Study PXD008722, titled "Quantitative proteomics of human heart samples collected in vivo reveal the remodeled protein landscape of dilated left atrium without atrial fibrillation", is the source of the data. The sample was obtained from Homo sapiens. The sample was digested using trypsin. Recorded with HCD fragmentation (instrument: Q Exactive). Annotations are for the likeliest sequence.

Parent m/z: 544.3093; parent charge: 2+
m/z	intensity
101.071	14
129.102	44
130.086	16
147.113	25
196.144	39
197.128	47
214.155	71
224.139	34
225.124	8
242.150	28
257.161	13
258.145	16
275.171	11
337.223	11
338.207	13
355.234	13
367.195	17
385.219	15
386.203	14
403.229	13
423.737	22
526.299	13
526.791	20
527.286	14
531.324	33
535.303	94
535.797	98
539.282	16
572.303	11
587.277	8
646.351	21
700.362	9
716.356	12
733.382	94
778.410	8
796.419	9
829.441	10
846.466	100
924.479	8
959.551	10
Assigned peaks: 846.47 is y7, 535.80 is parent-17^2+, 535.30 is parent-18^2+, 733.38 is y6, 214.16 is a2, 129.10 is y1-18, 224.14 is b2-18, 531.32 is y4, 242.15 is b2, 147.11 is y1, 423.74 is y7^2+, 646.35 is y5, 367.20 is y6^2+, 539.28 is b5-18, 258.15 is y2-17, 130.09 is y1-17, 385.22 is y3-18, 101.07 is a1, 386.20 is y3-17, 338.21 is b3-17, 257.16 is y2-18, 403.23 is y3, 355.23 is b3, 716.36 is y6-17, 337.22 is b3-18, 275.17 is y2, 829.44 is y7-17, 959.55 is y8, 796.42 is b7-17, 924.48 is b8-17, 225.12 is b2-17
Best hit: QLLSDKQQK
Match probability: 99%
Calculated mass: 1086.6033 Da; Error: +0.7 ppm; Share of listed intensity explained: 84%; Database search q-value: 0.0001; From protein: Ras GTPase-activating-like protein IQGAP1 (IQGAP1, P46940); Position in protein: 349-357; Organism: Homo sapiens; Measured neutral mass: 1086.604 Da; Order not fixed by the main ion series: none